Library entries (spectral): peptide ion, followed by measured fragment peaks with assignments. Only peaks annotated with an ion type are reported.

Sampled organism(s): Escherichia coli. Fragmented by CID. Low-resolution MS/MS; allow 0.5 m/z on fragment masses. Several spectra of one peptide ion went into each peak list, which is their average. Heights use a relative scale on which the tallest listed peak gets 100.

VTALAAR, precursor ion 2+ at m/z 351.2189
173.10 16 <a2>
183.10 4 <b2-H2O>
201.10 26 <b2>
246.20 4 <y2>
251.20 2 <y5++>
254.20 10 <b3-H2O>
272.30 2 <b3>
301.70 3 <y6++>
317.30 18 <y3>
357.30 4 <a4>
385.20 7 <b4>
430.30 22 <y4>
431.30 2 <y4 isotope>
456.30 3 <b5>
501.30 100 <y5>
502.30 11 <y5 isotope>
602.30 12 <y6>
603.40 1 <y6 isotope>
ID confidence: very strong